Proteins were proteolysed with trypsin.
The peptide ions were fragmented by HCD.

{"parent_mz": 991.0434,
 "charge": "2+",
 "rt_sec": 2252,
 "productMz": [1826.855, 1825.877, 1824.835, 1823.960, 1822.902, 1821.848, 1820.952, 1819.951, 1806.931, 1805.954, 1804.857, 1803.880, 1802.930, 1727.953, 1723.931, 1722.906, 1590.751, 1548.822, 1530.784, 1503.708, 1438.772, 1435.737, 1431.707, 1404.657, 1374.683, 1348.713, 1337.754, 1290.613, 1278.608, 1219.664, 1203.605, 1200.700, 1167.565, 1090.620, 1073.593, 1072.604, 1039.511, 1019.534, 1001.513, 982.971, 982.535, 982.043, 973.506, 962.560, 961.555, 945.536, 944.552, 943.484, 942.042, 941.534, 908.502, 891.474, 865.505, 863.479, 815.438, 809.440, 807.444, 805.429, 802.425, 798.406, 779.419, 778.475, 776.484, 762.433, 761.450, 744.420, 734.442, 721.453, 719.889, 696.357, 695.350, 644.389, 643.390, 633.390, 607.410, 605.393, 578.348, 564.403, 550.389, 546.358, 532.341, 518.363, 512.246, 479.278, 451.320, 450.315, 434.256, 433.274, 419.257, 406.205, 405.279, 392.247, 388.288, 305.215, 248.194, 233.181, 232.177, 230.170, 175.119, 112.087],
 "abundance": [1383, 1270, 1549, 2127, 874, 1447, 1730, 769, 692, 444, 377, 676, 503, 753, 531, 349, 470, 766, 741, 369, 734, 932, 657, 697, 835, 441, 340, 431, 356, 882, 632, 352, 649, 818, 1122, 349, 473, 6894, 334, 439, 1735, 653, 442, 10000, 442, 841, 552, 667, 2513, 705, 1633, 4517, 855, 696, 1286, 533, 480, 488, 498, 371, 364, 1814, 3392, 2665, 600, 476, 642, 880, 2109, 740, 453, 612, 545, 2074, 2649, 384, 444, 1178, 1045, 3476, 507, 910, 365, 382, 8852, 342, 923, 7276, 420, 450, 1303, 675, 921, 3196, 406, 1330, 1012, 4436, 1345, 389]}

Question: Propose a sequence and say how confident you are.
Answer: (tmtpro)-QLSEEQPSGNGVK(tmtpro) [almost certain]

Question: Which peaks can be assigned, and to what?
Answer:
305.215 intact tag
405.279 a1
433.274 b1
451.320 y1
512.246 PSGNGV internal
518.363 a2
546.358 b2
550.389 y2
605.393 a3
607.410 y3
633.390 b3
721.453 y4
734.442 a4
744.420 b4-H2O
761.450 y5-NH3
762.433 b4
778.475 y5
863.479 a5
865.505 y6
891.474 b5
944.552 y7-H2O
945.536 y7-NH3
962.560 y7
982.043 parent-H2O^2
982.535 parent-NH3^2
1019.534 b6
1072.604 y8-H2O
1073.593 y8-NH3
1090.620 y8
1219.664 y9
1348.713 y10
1374.683 b10
1431.707 b11
1435.737 y11
1530.784 b12
1548.822 y12
Likely interfering peptide: (tmtpro)-SSVNSMEQPALQGSSR (2+, m/z 991.50): y1 175.119, y4 406.205, b2 479.278, b3 578.348, b5 779.419, y8 815.438, b7 1039.511, b8 1167.565, y12 1290.613, y13 1404.657, y15 1590.751